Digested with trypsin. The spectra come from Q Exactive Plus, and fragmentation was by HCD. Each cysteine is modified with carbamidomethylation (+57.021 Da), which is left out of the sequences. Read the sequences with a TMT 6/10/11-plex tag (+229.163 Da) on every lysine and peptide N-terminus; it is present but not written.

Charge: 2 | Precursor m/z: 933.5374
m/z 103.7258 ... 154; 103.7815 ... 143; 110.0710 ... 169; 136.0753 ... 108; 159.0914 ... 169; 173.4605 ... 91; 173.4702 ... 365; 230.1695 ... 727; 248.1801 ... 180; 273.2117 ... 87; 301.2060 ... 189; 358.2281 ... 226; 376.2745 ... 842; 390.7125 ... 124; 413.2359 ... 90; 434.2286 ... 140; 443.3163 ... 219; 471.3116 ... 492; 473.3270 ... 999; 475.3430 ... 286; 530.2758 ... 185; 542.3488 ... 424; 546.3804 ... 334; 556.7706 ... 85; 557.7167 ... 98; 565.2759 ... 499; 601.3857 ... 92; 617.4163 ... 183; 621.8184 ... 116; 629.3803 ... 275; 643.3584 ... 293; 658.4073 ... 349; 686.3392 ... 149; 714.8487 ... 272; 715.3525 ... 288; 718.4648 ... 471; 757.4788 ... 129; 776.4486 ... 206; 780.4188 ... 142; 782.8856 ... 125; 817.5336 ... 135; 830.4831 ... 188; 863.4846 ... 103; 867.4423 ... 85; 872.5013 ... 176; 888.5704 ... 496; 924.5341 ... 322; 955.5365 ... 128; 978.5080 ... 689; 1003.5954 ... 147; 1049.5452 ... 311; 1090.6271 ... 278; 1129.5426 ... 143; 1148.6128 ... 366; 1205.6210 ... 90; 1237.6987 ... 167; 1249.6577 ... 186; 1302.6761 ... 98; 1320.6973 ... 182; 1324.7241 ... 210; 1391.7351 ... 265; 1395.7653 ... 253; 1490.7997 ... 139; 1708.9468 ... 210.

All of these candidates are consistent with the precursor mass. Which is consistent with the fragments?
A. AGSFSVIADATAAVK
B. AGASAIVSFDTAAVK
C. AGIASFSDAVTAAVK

C, peptide AGIASFSDAVTAAVK. Matched ions (b and y): 12 for A, 12 for B and 26 for C.

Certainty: 0.99
Peaks accounted for: 230.1695 (intact tag); 273.2117 (a1); 301.2060 (b1); 358.2281 (b2); 376.2745 (y1); 443.3163 (a3); 471.3116 (b3); 475.3430 (y2); 542.3488 (b4); 546.3804 (y3); 601.3857 (a5); 617.4163 (y4); 629.3803 (b5); 718.4648 (y5); 776.4486 (b6); 817.5336 (y6); 863.4846 (b7); 888.5704 (y7); 924.5341 (precursor-H2O 2+); 978.5080 (b8); 1003.5954 (y8); 1049.5452 (b9); 1090.6271 (y9); 1148.6128 (b10); 1237.6987 (y10); 1249.6577 (b11); 1302.6761 (b12-H2O); 1320.6973 (b12); 1324.7241 (y11); 1391.7351 (b13); 1395.7653 (y12); 1490.7997 (b14)